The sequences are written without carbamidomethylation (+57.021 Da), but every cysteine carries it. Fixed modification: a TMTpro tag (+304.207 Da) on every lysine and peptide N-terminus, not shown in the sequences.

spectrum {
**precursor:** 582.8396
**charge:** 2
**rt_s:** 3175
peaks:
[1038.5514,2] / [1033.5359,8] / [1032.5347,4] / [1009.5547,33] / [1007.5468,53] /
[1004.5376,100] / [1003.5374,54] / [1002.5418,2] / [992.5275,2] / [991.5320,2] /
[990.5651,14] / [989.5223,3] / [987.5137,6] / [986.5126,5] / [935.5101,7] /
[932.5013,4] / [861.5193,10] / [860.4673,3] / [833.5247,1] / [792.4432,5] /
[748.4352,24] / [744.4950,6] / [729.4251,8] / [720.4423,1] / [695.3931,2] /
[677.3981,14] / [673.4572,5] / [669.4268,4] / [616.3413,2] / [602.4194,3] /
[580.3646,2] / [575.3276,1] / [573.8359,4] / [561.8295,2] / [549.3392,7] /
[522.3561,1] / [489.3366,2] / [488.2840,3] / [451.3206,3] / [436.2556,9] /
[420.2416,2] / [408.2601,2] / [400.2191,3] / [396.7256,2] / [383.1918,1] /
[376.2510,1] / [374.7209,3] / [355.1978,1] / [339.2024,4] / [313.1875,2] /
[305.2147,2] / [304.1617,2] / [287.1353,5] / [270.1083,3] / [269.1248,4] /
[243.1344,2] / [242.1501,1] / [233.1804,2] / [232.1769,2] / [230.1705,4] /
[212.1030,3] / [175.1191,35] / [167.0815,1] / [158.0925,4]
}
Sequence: MLQALER
Certainty: firm
Mods: only the fixed ones | Formula: C44[13C]7H90N12[15N]2O14S | Theoretical neutral mass: 1163.6657 Da | Share of listed intensity explained: 30% | Bond coverage: 6 of 6 | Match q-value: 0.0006 | Organism: Mus musculus | Order not shown by the fragments: none
Peak identities:
158.0925 y1-NH3
175.1191 y1
287.1353 y2-NH3
304.1617 y2
305.2147 intact tag
313.1875 internal-LQA
400.2191 y3-NH3
408.2601 a1
436.2556 b1
488.2840 y4
549.3392 b2
573.8359 prec-H2O²⁺
616.3413 y5
677.3981 b3
720.4423 a4
729.4251 y6
748.4352 b4
833.5247 a5
861.5193 b5
990.5651 b6

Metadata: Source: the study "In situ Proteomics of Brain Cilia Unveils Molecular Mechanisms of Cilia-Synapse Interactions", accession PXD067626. Sampled organism(s): Mus musculus. The sample: extract: streptavidin-enriched biotinylated proteins; fraction: fraction 6. Proteins were proteolysed with trypsin. Fragmentation technique: HCD.